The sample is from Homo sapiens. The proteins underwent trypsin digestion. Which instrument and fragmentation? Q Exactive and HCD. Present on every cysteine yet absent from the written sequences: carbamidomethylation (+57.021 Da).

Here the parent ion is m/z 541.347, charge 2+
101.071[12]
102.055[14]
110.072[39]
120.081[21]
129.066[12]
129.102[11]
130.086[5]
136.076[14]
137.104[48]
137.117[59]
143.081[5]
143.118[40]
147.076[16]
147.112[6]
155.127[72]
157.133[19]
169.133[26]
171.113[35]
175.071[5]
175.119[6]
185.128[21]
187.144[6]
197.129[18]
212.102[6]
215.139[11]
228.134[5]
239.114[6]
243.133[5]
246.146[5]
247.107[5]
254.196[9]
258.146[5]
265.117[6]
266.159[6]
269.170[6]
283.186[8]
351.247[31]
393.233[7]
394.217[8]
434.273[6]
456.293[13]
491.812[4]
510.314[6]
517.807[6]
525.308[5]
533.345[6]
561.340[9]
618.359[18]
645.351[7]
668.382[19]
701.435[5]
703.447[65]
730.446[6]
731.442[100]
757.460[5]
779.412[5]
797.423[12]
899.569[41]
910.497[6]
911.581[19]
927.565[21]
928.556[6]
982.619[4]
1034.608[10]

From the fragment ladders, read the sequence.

Precursor m/z = 541.347, charge = 2+, neutral mass = 1080.679 Da.

y ions in order from the C-terminus, measured from water plus a proton (19.018):
y1 155.127: +136.109 = K(+8.01)
y2 254.196: +99.069 = V
y3 351.247: +97.051 = P
y(n) 911.581: +560.334 = an unread stretch
y(n) 982.619: +71.038 = A
MH+ exceeds the last y ion by 99.07, corresponding to V

b ions: N-terminus first, starting mass one proton (1.007):
b2 171.113: +170.106 = a gap, perhaps A + V, or G + L/I
b(n) 434.273: +263.160 = an unread stretch
b(n) 618.359: +184.086 = a gap, perhaps P + S
b(n) 731.442: +113.083 = L/I
b(n) 927.565: +196.123 = a gap, perhaps P + V
Spacing between the final b ion and MH+ minus water: 136.11 = K(+8.01)

Putting the steps together: VA[gap 263.160][gap 184.086]LPVK(+8.01). This is not a full sequence. Each L may be isoleucine.

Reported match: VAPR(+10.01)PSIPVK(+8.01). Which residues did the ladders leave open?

263.160 Da is PR(+10.01), whose residues add up to 263.162.
184.086 Da is PS, whose residues add up to 184.085.
The peptide's calculated mass is 1080.677 Da.

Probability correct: 99%
Peaks accounted for:
155.13 → y1+
254.20 → y2+
351.25 → y3+
911.58 → y8+
456.29 → y8++
982.62 → y9+
491.81 → y9++
171.11 → b2+
434.27 → b4+
618.36 → b6+
731.44 → b7+
927.57 → b9+
137.12 → y1-H2O+
143.12 → a2+
703.45 → a7+
899.57 → a9+
561.34 → PR(+10.01)PSI internal